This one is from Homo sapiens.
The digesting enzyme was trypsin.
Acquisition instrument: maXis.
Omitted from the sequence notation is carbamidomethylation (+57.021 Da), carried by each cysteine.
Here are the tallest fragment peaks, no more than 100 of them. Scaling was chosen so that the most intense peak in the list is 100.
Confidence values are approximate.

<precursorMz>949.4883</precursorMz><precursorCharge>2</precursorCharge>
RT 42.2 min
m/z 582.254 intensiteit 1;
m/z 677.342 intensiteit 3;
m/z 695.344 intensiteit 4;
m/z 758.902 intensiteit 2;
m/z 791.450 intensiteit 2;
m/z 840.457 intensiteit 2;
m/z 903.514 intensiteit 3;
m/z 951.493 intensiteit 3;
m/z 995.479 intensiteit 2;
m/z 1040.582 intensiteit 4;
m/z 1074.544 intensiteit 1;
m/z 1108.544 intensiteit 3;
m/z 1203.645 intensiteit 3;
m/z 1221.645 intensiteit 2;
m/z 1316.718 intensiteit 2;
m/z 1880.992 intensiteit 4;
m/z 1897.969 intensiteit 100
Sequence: AFYAELYHIISSNLEK - good, 90%
Elemental formula: C89H132N20O26
Matched intensity: 91%
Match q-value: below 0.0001
Protein match: Proteasome activator complex subunit 2 (PSME2, Q9UL46)
Residues: 211-226
Organism: Homo sapiens
Order not shown by the fragments: A1-Y3, A4-E5, S11-K16
Identified fragments: y6 = 677.342, y8 = 903.514, y9 = 1040.582, y10 = 1203.645, y11 = 1316.718, y13^2 = 758.902, b5 = 582.254, b6 = 695.344, b8 = 995.479, b9 = 1108.544, b10 = 1221.645, parent = 1897.969